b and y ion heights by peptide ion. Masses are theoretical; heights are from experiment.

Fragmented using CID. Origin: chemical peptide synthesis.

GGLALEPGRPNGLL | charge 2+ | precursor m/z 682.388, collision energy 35
228.134|1 (b3)
245.186|1 (y2)
299.171|5 (b4)
302.207|1 (y3)
363.716|1 (y7 2+)
412.243|12 (y8 2+)
412.255|12 (b5)
416.250|1 (y4)
426.240|1 (b9 2+)
474.767|1 (b10 2+)
476.764|1 (y9 2+)
513.303|22 (y5)
531.788|1 (b11 2+)
533.306|3 (y10 2+)
541.298|40 (b6)
560.299|3 (b12 2+)
568.825|3 (y11 2+)
616.841|32 (b13 2+)
625.367|1 (y12 2+)
638.351|1 (b7)
653.878|1 (y13 2+)
669.404|3 (y6)
695.372|2 (b8)
726.426|2 (y7)
823.478|100 (y8)
851.473|16 (b9)
948.526|1 (b10)
952.521|33 (y9)
1062.569|1 (b11)
1065.605|8 (y10)
1119.591|1 (b12)
1136.642|1 (y11)
1232.675|1 (b13)
1249.726|1 (y12)

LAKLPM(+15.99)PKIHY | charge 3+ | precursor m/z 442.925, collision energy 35
157.115|13 (b3 2+)
182.081|17 (y1)
185.128|14 (b2)
262.184|2 (b5 2+)
313.223|8 (b3)
319.140|5 (y2)
329.190|7 (y5 2+)
335.701|12 (b6 2+)
384.228|3 (b7 2+)
402.707|4 (y6 2+)
426.307|24 (b4)
432.224|3 (y3)
448.275|1 (b8 2+)
451.234|26 (y7 2+)
504.817|1 (b9 2+)
507.776|42 (y8 2+)
523.360|2 (b5)
560.319|2 (y4)
571.823|100 (y9 2+)
573.347|77 (b10 2+)
607.342|55 (y10 2+)
657.372|26 (y5)
670.396|2 (b6)
767.448|1 (b7)
804.407|1 (y6)
895.543|1 (b8)
901.460|10 (y7)
1008.627|1 (b9)
1014.544|1 (y8)
1145.686|1 (b10)

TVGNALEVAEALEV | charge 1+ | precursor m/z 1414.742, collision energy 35
431.250|1 (y4)
556.309|1 (b6)
560.293|1 (y5)
631.330|1 (y6)
685.352|3 (b7)
730.398|1 (y7)
784.420|14 (b8)
855.457|17 (b9)
859.441|2 (y8)
972.525|1 (y9)
984.500|16 (b10)
1043.562|1 (y10)
1055.537|44 (b11)
1157.605|1 (y11)
1168.621|54 (b12)
1214.626|4 (y12)
1297.663|100 (b13)

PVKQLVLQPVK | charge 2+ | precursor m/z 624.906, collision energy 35
197.128|5 (b2)
246.181|1 (y2)
325.223|13 (b3)
333.221|1 (b6 2+)
342.226|1 (y6 2+)
343.234|33 (y3)
453.282|26 (b4)
471.293|14 (y4)
502.319|3 (b9 2+)
526.845|100 (y9 2+)
551.853|11 (b10 2+)
566.366|18 (b5)
576.379|10 (y10 2+)
584.377|28 (y5)
665.434|22 (b6)
683.445|38 (y6)
778.519|31 (b7)
796.529|44 (y7)
906.577|47 (b8)
924.588|67 (y8)
1003.630|1 (b9)
1052.683|22 (y9)
1102.698|18 (b10)
1151.751|2 (y10)

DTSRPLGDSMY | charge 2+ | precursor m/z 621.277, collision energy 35
182.081|15 (y1)
217.082|10 (b2)
279.138|1 (b5 2+)
304.114|2 (b3)
313.122|11 (y2)
364.190|2 (b7 2+)
400.154|8 (y3)
460.215|39 (b4)
465.220|14 (b9 2+)
513.240|17 (y9 2+)
515.181|5 (y4)
530.740|100 (b10 2+)
557.268|3 (b5)
572.202|11 (y5)
670.352|29 (b6)
685.286|1 (y6)
727.373|7 (b7)
782.339|33 (y7)
842.400|23 (b8)
929.432|30 (b9)
938.440|3 (y8)
1025.472|9 (y9)
1060.473|72 (b10)
1126.520|1 (y10)

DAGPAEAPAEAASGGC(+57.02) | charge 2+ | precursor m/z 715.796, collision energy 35
236.070|6 (y2)
244.093|1 (b3)
293.091|12 (y3)
341.146|1 (b4)
380.123|31 (y4)
412.183|4 (b5)
451.161|17 (y5)
522.198|30 (y6)
541.225|56 (b6)
612.262|75 (b7)
651.240|18 (y7)
709.315|1 (b8)
722.277|1 (y8)
780.352|13 (b9)
819.330|100 (y9)
890.367|87 (y10)
909.395|36 (b10)
980.432|24 (b11)
1019.410|8 (y11)
1051.469|56 (b12)
1090.447|1 (y12)
1138.501|25 (b13)
1187.500|2 (y13)
1195.523|11 (b14)
1244.521|1 (y14)
1252.544|16 (b15)

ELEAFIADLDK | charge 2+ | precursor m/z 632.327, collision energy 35
243.134|4 (b2)
262.140|5 (y2)
281.148|1 (y5 2+)
372.177|4 (b3)
375.224|6 (y3)
411.224|1 (y7 2+)
443.214|5 (b4)
446.742|1 (y8 2+)
490.251|38 (y4)
511.264|4 (y9 2+)
561.288|100 (y5)
567.806|1 (y10 2+)
590.282|9 (b5)
674.372|89 (y6)
703.366|9 (b6)
774.403|10 (b7)
821.440|59 (y7)
889.430|2 (b8)
892.477|28 (y8)
1002.514|3 (b9)
1021.520|20 (y9)
1117.541|3 (b10)
1134.604|1 (y10)

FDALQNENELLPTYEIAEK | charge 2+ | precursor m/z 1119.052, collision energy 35
347.193|3 (y3)
460.277|2 (y4)
532.287|1 (y9 2+)
589.319|5 (y5)
653.350|1 (y11 2+)
689.325|2 (b6)
752.383|4 (y6)
818.368|2 (b7)
853.430|4 (y7)
895.944|1 (y15 2+)
932.411|6 (b8)
950.483|100 (y8)
952.486|7 (y16 2+)
1061.453|6 (b9)
1063.567|28 (y9)
1174.537|12 (b10)
1176.651|14 (y10)
1287.622|45 (b11)
1305.694|4 (y11)
1419.737|11 (y12)
1648.785|3 (b14)
1662.822|11 (y14)
1777.828|2 (b15)
1890.912|4 (b16)
1961.949|2 (b17)

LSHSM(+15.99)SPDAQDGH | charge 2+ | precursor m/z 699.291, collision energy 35
213.098|4 (y2)
328.125|3 (y3)
527.221|37 (y5)
572.250|9 (b5)
593.246|6 (b11 2+)
599.233|100 (y11 2+)
621.756|23 (b12 2+)
642.248|20 (y6)
739.301|51 (y7)
756.334|7 (b7)
826.333|26 (y8)
871.361|46 (b8)
973.368|18 (y9)
1060.400|37 (y10)
1070.457|15 (b10)
1185.484|9 (b11)
1242.505|26 (b12)

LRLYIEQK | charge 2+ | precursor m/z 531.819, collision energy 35
259.153|2 (y4 2+)
270.192|4 (b2)
275.171|16 (y2)
330.216|1 (b5 2+)
340.684|1 (y5 2+)
383.277|2 (b3)
394.737|2 (b6 2+)
404.214|3 (y3)
458.766|1 (b7 2+)
475.277|1 (y7 2+)
517.298|4 (y4)
546.340|8 (b4)
659.424|27 (b5)
680.361|2 (y5)
788.466|100 (b6)
793.445|8 (y6)
916.525|33 (b7)